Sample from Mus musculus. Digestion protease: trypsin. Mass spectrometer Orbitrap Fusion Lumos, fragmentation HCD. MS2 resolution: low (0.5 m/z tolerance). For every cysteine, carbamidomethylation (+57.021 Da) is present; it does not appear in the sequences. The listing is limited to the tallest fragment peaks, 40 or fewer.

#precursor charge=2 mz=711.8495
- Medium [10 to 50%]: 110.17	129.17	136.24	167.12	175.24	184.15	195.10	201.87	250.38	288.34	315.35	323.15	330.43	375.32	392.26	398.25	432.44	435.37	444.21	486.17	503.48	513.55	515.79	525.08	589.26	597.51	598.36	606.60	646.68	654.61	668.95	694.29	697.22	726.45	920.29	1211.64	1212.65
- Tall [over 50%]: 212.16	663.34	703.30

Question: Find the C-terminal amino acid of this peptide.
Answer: Arginine [R].

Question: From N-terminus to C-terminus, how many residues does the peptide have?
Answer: Number of residues: 11.

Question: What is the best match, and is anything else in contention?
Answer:
  PNYQGHQYFLR, probability 99%

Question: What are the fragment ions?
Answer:
ion	m/z
immonium H	110.17
immonium Y	136.24
y1	175.24
a2	184.15
b2-NH3	195.10
b2	212.16
y2	288.34
b3	375.32
y6²⁺	432.44
y3	435.37
b4-NH3	486.17
b4	503.48
y8²⁺	525.08
y4	598.36
y9²⁺	606.60
y10²⁺	663.34
precursor-H2O²⁺	703.30
y5	726.45
y9	1211.64
y9 M+1	1212.65

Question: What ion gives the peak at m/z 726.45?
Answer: m/z 726.45 is identified as y5, representing the last 5 residues (QYFLR), charge 1+.

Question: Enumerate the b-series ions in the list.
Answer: b2, b3 and b4.

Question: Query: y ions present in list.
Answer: y1, y2, y3, y4, y5, y6, y8, y9 and y10.